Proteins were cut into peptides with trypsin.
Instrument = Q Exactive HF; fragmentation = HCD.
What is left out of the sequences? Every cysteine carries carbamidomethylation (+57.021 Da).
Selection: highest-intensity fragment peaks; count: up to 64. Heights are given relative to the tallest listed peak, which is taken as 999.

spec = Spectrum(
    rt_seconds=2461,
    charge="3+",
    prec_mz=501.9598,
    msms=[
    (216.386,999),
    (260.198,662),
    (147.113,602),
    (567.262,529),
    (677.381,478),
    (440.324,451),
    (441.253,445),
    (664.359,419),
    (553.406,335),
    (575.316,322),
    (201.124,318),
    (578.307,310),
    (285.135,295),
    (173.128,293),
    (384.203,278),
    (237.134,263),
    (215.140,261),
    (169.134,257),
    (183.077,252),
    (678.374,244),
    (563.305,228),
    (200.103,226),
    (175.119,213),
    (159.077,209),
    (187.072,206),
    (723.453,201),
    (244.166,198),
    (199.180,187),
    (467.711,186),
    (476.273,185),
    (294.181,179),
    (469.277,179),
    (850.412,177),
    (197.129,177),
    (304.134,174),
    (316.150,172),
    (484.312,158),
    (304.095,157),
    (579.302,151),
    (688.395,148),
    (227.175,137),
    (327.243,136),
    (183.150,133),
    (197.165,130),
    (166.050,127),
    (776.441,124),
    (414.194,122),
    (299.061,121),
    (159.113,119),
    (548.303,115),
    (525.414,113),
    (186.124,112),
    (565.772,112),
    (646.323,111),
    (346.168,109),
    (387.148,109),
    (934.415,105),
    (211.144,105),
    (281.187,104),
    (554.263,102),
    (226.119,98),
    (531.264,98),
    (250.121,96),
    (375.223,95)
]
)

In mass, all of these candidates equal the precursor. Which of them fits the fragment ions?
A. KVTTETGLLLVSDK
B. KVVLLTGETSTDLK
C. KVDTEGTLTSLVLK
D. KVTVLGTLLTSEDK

KVVLLTGETSTDLK, labeled B. Series b and y, matched ions: 2 for A, 11 for B, 3 for C and 2 for D.

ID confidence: secure
Peak assignments: y1 at 147.113, b2-NH3 at 211.144, y2 at 260.198, b3 at 327.243, y3 at 375.223, b4 at 440.324, y4 at 476.273, a5 at 525.414, b5 at 553.406, y5 at 563.305, y6 at 664.359, y13²⁺ at 688.395, y8 at 850.412